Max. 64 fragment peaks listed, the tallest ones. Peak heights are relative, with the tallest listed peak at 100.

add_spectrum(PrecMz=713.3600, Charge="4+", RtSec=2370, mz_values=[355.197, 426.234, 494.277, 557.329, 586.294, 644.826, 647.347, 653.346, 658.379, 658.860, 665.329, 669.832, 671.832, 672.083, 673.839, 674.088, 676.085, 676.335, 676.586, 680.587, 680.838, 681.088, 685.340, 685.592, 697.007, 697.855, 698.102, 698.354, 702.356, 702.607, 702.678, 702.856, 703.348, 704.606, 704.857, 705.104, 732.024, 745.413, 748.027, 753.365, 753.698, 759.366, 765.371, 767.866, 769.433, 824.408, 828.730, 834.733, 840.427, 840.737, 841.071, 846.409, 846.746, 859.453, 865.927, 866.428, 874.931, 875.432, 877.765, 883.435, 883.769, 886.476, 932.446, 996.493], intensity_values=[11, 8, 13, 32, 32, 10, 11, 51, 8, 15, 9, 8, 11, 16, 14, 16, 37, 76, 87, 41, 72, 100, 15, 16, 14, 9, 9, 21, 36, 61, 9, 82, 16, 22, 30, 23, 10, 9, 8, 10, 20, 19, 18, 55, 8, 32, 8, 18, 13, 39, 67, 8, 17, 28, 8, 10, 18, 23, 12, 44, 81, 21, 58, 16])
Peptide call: TPGTRNRSVSDFSELTDKNSTPEKAL
Certainty: 0.90
Molecular formula: C119H196N36O45 | Precursor error: -1.6 ppm | Cleavages seen: 12 of 25 | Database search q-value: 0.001 | Source protein: Large ribosomal subunit protein uL2c (rpl2, Q8HTL2) | Protein positions: 10-35 | Observed mass: 2849.411 Da | Stretches of unproven order: T1-D11, F12-S13, P22-E23, A25-L26
Identified fragments:
  883.769 b(24)+++ 13C
  841.071 b(23)+++ 13C
  932.446 b(17)++
  767.866 b(14)++
  883.435 b(24)+++
  840.737 b(23)+++
  557.329 y(5)
  586.294 b(11)++
  824.408 b(15)++
  859.453 y(8)
  875.432 b(16)++ 13C
  765.371 b(21)+++
  874.931 b(16)++
  703.348 b(13)++
  996.493 b(18)++
  658.860 y(12)++
  494.277 y(9)++
  840.427 y(15)++
  355.197 internal PEK
  866.428 b(16)-H2O++ 13C
  702.678 b(19)+++
  745.413 y(7)
  865.927 b(16)-H2O++
  426.234 internal PEKA
  658.379 y(6)

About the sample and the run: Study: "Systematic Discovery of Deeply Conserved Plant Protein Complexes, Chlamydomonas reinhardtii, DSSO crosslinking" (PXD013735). The material is from Chlamydomonas reinhardtii. Experimental condition: run type: fraction series; strain: UTEX 90; material: whole-cell native extract; treatment: DSSO crosslinking (0.5 mM, 1 hour); extract: size exclusion chromatography fraction of native extract; fraction: SEC fraction 6. The digest was prepared with chymotrypsin. Measured on Orbitrap Fusion Lumos (CID).